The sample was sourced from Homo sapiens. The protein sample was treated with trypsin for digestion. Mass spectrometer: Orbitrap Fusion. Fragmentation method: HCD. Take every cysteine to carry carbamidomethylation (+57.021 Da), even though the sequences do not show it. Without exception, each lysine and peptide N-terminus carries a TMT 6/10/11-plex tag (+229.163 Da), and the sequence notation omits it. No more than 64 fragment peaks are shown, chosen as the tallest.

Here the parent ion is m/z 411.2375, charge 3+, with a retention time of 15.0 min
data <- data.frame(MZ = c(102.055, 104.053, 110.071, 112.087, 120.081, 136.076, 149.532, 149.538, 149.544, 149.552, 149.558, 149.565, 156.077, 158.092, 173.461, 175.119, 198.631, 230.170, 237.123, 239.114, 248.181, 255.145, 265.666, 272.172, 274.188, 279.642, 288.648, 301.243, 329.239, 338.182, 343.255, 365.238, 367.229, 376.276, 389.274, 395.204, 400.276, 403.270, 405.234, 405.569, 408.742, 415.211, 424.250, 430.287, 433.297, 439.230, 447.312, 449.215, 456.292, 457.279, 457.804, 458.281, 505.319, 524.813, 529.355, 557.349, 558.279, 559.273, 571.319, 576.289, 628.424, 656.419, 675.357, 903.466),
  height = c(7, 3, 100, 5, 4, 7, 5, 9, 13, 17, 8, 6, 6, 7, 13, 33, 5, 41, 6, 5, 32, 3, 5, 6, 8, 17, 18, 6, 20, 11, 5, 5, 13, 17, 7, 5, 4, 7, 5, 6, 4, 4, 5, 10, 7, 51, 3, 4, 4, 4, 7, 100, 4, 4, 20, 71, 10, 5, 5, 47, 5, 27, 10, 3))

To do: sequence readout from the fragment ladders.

The precursor at m/z 411.2375, charge 3+, has a neutral mass of 1230.691 Da.

y ions read from the C-terminal end; the starting point is water plus a proton (19.018):
y1 175.119: +156.101 = R
y2 338.182: +163.063 = Y
y3 439.230: +101.048 = T
y4 576.289: +137.059 = H
y5 675.357: +99.068 = V
y7 903.466: +228.109 = a mass that would fit D + L/I, or E + V, or M + P
MH+ exceeds the last y ion by 328.23, corresponding to V with the terminal +229.16

b series, N-terminal end first, starting from the mass of a proton (1.007):
b1 329.239: +328.232 = V with the terminal +229.16
b2 458.281: +129.042 = E
b3 557.349: +99.068 = V
b4 656.419: +99.070 = V

The matched peptide is VEVVHTYR, calculated mass 1230.692 Da.

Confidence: very high
Labelled peaks:
  175.119 y_1
  338.182 y_2
  439.230 y_3
  576.289 y_4
  288.648 y_4^2
  675.357 y_5
  903.466 y_7
  329.239 b_1
  458.281 b_2
  557.349 b_3
  656.419 b_4
  158.092 y_1-NH3
  558.279 y_4-H2O
  279.642 y_4-H2O^2
  301.243 a_1
  430.287 a_2
  529.355 a_3
  628.424 a_4
  405.234 p-H2O^3
  239.114 int HT
  102.055 immonium E
  110.071 immonium H
  112.087 immonium R-NH3
  136.076 immonium Y
  230.170 whole tag
  405.569 p-H2O^3 13C